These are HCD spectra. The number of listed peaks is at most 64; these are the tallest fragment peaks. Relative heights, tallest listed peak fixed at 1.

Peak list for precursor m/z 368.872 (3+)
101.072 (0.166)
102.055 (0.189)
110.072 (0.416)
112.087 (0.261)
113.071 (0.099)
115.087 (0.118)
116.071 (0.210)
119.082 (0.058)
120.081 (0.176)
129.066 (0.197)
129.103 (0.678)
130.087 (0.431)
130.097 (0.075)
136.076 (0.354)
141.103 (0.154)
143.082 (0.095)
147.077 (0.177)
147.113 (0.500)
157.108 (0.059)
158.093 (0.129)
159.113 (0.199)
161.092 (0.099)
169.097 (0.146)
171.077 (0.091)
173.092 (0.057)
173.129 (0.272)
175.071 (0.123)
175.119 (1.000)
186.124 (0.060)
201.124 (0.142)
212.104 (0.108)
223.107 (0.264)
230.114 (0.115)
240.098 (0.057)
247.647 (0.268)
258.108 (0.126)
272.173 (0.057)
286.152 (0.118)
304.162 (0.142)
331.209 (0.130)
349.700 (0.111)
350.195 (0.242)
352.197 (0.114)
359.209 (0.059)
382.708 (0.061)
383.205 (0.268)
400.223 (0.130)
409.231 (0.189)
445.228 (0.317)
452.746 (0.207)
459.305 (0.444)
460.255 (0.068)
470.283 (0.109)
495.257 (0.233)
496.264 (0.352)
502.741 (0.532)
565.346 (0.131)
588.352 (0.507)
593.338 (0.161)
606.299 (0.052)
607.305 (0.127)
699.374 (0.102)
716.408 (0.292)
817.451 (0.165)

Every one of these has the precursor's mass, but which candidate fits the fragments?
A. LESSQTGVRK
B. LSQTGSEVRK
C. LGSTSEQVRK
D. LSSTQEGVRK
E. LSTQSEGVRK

It's D: LSSTQEGVRK. Per candidate, the matched b and y ions number 3 for A, 4 for B, 2 for C, 9 for D and 6 for E.

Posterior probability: 0.99
Peaks accounted for: 101.072 [immonium Q]; 102.055 [immonium E]; 112.087 [immonium R-NH3]; 129.103 [y1-H2O]; 130.087 [y1-NH3]; 147.113 [y1]; 173.129 [a2]; 201.124 [b2]; 349.700 [y6-H2O(2+)]; 350.195 [y6-NH3(2+)]; 400.223 [y7-H2O(2+)]; 409.231 [y7(2+)]; 452.746 [y8(2+)]; 459.305 [y4]; 496.264 [y9(2+)]; 588.352 [y5]; 699.374 [y6-NH3]; 716.408 [y6]; 817.451 [y7]